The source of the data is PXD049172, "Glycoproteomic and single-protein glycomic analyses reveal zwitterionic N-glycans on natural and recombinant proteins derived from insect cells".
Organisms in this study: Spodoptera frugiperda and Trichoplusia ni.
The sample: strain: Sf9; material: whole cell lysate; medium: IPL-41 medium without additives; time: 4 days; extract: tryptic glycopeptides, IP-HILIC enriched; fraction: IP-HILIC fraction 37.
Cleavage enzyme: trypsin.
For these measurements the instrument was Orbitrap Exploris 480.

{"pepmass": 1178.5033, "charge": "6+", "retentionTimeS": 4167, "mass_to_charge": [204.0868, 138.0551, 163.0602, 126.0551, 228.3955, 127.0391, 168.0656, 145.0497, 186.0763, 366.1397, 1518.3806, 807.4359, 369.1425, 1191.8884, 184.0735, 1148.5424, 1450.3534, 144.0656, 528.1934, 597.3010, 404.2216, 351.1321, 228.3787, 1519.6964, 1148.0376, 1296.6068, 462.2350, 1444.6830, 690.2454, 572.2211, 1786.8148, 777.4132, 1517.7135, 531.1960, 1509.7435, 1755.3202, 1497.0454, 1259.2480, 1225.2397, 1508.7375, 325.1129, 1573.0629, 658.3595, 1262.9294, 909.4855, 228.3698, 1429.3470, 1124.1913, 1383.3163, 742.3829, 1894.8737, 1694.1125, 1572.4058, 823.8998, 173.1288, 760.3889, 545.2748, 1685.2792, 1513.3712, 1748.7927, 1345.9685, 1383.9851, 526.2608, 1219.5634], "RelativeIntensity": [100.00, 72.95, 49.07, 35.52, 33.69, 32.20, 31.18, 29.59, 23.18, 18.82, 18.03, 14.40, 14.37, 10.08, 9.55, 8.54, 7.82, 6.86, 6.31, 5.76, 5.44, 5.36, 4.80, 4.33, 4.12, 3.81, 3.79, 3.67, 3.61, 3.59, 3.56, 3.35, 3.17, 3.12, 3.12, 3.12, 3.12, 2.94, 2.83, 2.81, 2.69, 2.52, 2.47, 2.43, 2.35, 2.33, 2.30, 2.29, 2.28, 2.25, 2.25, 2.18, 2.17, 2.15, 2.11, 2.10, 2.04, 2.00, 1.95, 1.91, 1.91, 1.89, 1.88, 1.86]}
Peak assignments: none made
Peptide: unidentified
Precursor neutral mass: 7064.976 Da